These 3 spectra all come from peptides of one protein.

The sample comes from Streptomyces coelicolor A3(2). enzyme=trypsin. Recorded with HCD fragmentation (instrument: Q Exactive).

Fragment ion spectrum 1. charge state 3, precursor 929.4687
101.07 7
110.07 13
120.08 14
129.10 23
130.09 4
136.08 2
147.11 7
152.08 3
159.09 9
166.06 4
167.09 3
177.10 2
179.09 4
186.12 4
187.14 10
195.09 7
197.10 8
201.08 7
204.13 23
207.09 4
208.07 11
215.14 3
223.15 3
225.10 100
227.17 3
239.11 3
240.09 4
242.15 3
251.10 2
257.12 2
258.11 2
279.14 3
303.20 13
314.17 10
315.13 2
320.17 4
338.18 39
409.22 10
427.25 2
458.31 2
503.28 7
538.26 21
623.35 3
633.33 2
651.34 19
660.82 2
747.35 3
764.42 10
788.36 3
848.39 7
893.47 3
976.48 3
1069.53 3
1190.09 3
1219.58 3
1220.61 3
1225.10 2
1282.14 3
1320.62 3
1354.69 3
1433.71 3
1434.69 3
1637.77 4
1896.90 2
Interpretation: SHIAEILQQEGFITGWKTEDAEVGK - confident
Fragment matches:
m/z 147.11: y1
m/z 204.13: y2
m/z 303.20: y3
m/z 503.28: y5
m/z 747.35: y7
m/z 848.39: y8
m/z 976.48: y9
m/z 1219.58: y11
m/z 1320.62: y12
m/z 660.82: y12^2+
m/z 1433.71: y13
m/z 1225.10: y22^2+
m/z 225.10: b2
m/z 338.18: b3
m/z 409.22: b4
m/z 538.26: b5
m/z 651.34: b6
m/z 764.42: b7
m/z 129.10: y1-H2O
m/z 130.09: y1-NH3
m/z 186.12: y2-H2O
m/z 207.09: b2-H2O
m/z 320.17: b3-H2O
m/z 633.33: b6-H2O
m/z 197.10: a2
m/z 623.35: a6
m/z 187.14: internal IT-CO
m/z 201.08: internal AE
m/z 215.14: internal IT
m/z 227.17: internal IL
m/z 240.09: internal QE-H2O
m/z 242.15: internal LQ
m/z 257.12: internal QQ
m/z 258.11: internal QE
m/z 314.17: internal IAE
m/z 315.13: internal QEG
m/z 427.25: internal IAEI
m/z 101.07: immonium Q
m/z 110.07: immonium H
m/z 120.08: immonium F
m/z 159.09: immonium W

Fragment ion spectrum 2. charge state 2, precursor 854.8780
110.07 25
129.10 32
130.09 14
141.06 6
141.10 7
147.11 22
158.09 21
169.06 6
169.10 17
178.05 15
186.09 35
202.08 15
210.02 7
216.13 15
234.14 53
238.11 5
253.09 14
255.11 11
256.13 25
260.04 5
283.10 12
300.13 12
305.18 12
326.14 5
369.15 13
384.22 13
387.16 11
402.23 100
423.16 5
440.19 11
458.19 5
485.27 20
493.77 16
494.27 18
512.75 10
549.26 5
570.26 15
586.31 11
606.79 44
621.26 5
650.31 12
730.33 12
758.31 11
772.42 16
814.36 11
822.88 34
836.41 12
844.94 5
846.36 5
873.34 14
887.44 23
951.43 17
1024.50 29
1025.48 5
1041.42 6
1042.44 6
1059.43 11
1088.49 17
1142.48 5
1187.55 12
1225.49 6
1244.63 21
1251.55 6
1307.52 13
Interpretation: NANSAYHDSVTM(ox)PASK - confident
Fragment matches:
m/z 147.11: y1
m/z 234.14: y2
m/z 305.18: y3
m/z 402.23: y4
m/z 549.26: y5
m/z 650.31: y6
m/z 836.41: y8
m/z 951.43: y9
m/z 1088.49: y10
m/z 1251.55: y11
m/z 186.09: b2
m/z 300.13: b3
m/z 387.16: b4
m/z 458.19: b5
m/z 621.26: b6
m/z 758.31: b7
m/z 873.34: b8
m/z 1059.43: b10
m/z 1307.52: b12
m/z 129.10: y1-H2O
m/z 130.09: y1-NH3
m/z 216.13: y2-H2O
m/z 384.22: y4-H2O
m/z 485.27: y5-CH4SO
m/z 586.31: y6-CH4SO
m/z 772.42: y8-CH4SO
m/z 887.44: y9-CH4SO
m/z 1024.50: y10-CH4SO
m/z 1187.55: y11-CH4SO
m/z 169.06: b2-NH3
m/z 283.10: b3-NH3
m/z 369.15: b4-H2O
m/z 440.19: b5-H2O
m/z 1041.42: b10-H2O
m/z 1142.48: b11-H2O
m/z 158.09: a2
m/z 822.88: p-CH4SO^2+
m/z 846.36: p-NH3^2+
m/z 141.10: internal PA-CO
m/z 169.10: internal PA
m/z 202.08: internal NS
m/z 238.11: internal PAS-H2O
m/z 253.09: internal HD
m/z 256.13: internal PAS
m/z 110.07: immonium H

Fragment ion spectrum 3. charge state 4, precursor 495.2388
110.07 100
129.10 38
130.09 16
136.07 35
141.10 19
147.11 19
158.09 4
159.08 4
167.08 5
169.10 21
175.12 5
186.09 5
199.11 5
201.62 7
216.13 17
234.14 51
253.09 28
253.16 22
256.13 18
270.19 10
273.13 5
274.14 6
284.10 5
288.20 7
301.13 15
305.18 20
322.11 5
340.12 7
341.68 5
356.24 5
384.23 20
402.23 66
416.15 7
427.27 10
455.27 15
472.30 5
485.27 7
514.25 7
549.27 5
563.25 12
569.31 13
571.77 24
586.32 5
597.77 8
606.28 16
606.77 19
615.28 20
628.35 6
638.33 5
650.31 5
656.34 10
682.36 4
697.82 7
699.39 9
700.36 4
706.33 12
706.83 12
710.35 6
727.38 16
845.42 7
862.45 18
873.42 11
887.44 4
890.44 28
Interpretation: LRNANSAYHDSVTM(ox)PASK - confident
Fragment matches:
m/z 147.11: y1
m/z 234.14: y2
m/z 305.18: y3
m/z 402.23: y4
m/z 201.62: y4^2+
m/z 549.27: y5
m/z 650.31: y6
m/z 270.19: b2
m/z 384.23: b3
m/z 455.27: b4
m/z 569.31: b5
m/z 656.34: b6
m/z 727.38: b7
m/z 890.44: b8
m/z 514.25: b9^2+
m/z 571.77: b10^2+
m/z 615.28: b11^2+
m/z 129.10: y1-H2O
m/z 130.09: y1-NH3
m/z 216.13: y2-H2O
m/z 485.27: y5-CH4SO
m/z 586.32: y6-CH4SO
m/z 887.44: y9-CH4SO
m/z 253.16: b2-NH3
m/z 638.33: b6-H2O
m/z 710.35: b7-NH3
m/z 873.42: b8-NH3
m/z 563.25: b10-NH3^2+
m/z 606.28: b11-H2O^2+
m/z 606.77: b11-NH3^2+
m/z 706.33: b13-H2O^2+
m/z 356.24: a3
m/z 427.27: a4
m/z 628.35: a6
m/z 699.39: a7
m/z 862.45: a8
m/z 141.10: internal PA-CO
m/z 158.09: internal NA-CO
m/z 159.08: internal SA
m/z 169.10: internal PA
m/z 186.09: internal NA
m/z 253.09: internal HD
m/z 256.13: internal PAS
m/z 273.13: internal YH-CO
m/z 301.13: internal YH
m/z 322.11: internal HDS-H2O
m/z 340.12: internal HDS
m/z 416.15: internal YHD
m/z 110.07: immonium H
m/z 136.07: immonium Y
m/z 706.83: b13-H2O^2+ isotope

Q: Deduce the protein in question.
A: Small ribosomal subunit protein uS8 (rpsH, P49399).

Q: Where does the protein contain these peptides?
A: LRNANSAYHDSVTMPASK (14-31), NANSAYHDSVTMPASK (16-31), SHIAEILQQEGFITGWKTEDAEVGK (34-58).

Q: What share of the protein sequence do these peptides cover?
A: That is 43 of 132 residues, so 33%.